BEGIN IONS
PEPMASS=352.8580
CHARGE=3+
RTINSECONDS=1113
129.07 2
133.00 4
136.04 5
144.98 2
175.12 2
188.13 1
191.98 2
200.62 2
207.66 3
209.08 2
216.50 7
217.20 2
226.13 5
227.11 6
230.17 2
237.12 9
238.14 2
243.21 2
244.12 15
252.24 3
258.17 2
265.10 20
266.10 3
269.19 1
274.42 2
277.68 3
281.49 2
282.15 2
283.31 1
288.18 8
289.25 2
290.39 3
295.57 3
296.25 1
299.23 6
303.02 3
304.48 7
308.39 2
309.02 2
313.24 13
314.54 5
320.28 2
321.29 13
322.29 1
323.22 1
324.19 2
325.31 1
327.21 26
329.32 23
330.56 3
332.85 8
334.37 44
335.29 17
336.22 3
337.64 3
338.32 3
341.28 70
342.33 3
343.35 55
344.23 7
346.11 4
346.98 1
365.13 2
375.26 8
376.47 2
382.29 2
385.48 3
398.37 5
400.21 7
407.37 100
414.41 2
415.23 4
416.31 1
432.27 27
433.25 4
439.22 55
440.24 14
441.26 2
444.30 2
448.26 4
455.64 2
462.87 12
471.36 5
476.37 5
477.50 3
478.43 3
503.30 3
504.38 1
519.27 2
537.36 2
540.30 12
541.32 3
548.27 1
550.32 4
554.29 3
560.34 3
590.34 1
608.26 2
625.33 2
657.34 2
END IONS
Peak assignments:
y8++: 407.37
y4: 432.27
y7++: 329.32
b2: 244.12
b6++: 313.24
y2: 288.18
y3: 375.26
b3: 400.21
b2-NH3: 227.11
b2-H2O: 226.13
y4 isotope: 433.25
y6: 560.34
b5: 554.29
y5: 503.30
y1: 175.12
b6: 625.33
y5 isotope: 504.38
Candidate: DQRPGAGSLR
Confidence: confident, 99%
Backbone bonds with an ion: 8 of 9
Protein's organism: Mycobacterium tuberculosis
Order not fixed by the main ion series: D1-Q2

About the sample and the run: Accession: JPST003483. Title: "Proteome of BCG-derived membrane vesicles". Source species: Mycobacterium tuberculosis variant bovis BCG. The digest was prepared with trypsin. What were the spectra measured on? LTQ Orbitrap Velos Pro. Fragments were measured at unit resolution, so match them within 0.5 m/z.